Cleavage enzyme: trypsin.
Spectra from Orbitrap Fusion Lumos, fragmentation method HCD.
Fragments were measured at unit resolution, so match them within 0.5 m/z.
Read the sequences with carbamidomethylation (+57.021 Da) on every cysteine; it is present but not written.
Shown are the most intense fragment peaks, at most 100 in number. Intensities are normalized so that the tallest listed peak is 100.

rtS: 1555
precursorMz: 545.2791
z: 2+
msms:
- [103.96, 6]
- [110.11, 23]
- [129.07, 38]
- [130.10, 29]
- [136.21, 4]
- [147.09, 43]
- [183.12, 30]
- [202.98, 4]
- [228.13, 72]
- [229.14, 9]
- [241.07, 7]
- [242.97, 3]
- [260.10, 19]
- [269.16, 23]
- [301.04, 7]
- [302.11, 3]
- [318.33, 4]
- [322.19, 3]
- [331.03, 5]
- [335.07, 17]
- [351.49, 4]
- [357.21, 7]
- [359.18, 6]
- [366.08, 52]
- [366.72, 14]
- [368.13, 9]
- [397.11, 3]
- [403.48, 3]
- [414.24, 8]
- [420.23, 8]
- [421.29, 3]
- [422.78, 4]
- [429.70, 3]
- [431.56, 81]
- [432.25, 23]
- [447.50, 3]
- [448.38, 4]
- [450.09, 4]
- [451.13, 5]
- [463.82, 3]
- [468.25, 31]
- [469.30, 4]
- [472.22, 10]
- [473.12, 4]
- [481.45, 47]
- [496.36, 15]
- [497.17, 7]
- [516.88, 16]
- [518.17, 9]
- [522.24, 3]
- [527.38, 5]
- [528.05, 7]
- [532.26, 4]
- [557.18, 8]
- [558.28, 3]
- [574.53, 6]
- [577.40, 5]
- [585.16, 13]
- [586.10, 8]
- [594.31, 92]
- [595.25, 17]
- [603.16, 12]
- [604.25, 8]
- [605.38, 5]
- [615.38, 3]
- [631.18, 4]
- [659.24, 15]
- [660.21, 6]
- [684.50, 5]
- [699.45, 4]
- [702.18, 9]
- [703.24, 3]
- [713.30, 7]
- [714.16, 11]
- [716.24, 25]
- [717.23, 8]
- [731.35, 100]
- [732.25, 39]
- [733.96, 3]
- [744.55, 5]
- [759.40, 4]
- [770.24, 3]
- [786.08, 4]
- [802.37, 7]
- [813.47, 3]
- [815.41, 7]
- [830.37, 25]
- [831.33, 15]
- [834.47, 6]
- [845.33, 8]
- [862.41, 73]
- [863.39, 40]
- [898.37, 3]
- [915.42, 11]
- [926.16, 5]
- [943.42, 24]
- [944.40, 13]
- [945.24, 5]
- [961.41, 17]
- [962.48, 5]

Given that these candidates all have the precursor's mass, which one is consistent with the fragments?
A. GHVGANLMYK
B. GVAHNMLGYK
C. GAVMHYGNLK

C, which is GAVMHYGNLK.

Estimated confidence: 99%
Peak assignments:
147.09: y1 +K
260.10: y2 +L
594.31: y5 +YGN
731.35: y6 +H
366.08: y6^2+
862.41: y7 +M
431.56: y7^2+
961.41: y8 +V
481.45: y8^2+
516.88: y9^2+ +A
129.07: b2 +GA
228.13: b3 +V
359.18: b4 +M
496.36: b5 +H
659.24: b6 +Y
716.24: b7 +G
830.37: b8 +N
943.42: b9 +L
357.21: y3-17
414.24: y4-17
713.30: y6-18
802.37: a8
915.42: a9
103.96: immonium M
110.11: immonium H
497.17: b5 M+1
595.25: y5 M+1
660.21: b6 M+1
717.23: b7 M+1
732.25: y6 M+1
831.33: b8 M+1
863.39: y7 M+1
944.40: b9 M+1
962.48: y8 M+1